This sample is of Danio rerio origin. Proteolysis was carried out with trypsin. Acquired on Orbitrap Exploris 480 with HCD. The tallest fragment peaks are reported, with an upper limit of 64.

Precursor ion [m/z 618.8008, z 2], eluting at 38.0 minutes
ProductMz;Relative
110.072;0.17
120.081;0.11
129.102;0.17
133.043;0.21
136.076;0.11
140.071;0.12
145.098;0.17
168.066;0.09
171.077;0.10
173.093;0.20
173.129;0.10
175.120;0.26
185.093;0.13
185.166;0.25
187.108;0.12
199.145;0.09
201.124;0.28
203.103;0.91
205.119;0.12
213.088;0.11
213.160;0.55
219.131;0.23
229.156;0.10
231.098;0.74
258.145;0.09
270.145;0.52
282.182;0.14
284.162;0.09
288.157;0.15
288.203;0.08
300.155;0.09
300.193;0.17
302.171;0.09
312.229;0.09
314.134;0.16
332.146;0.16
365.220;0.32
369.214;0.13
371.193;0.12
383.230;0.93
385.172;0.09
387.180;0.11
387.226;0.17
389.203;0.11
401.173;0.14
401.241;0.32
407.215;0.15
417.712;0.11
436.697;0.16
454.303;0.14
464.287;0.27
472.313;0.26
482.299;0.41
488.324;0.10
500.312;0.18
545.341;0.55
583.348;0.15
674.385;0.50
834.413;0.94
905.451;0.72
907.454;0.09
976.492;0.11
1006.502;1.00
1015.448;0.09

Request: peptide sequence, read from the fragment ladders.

Precursor m/z 618.8008, charge 2+, neutral mass 1235.587 Da.

y series, read from the C-terminus, starting from water plus a proton (19.018):
y1 175.120: +156.102 = R
y2 288.203: +113.083 = L/I
y4 488.324: +200.121 = maybe L/I + S, or T + V; order not shown
y5 545.341: +57.017 = G
y6 674.385: +129.044 = E
y7 834.413: +160.028 = C(+57.02)
y8 905.451: +71.038 = A
y9 1006.502: +101.051 = T
From the end of the y ladder to the whole peptide (MH+): 230.09 = maybe E + T, or M + V; order not shown

Take a proton (1.007) as the start and read the b series from the N-terminus:
b2 231.098: +230.091 = maybe E + T, or M + V; order not shown
b3 332.146: +101.048 = T

Sequence with mass gaps: <gap 230.091>TAC(cam)EG<gap 200.121>LR. L stands for leucine or isoleucine, which have the same mass.

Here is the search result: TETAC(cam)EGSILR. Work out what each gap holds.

230.091: TE, 230.090 by calculation
200.121: SI, 200.116 by calculation
Calculated mass 1235.582 Da; observed 1235.587 Da.

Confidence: 99%
Fragment ions:
ion	m/z
y1	175.12
y2	288.20
y4	488.32
y5	545.34
y6	674.39
y7	834.41
y7(2+)	417.71
y8	905.45
y9	1006.50
b2	231.10
b3	332.15
b2-H2O	213.09
b3-H2O	314.13
b4-H2O	385.17
a2	203.10
internal TA-CO	145.10
internal TA	173.09
internal SI-CO	173.13
internal SI	201.12
internal GSI	258.15
immonium C(cam)	133.04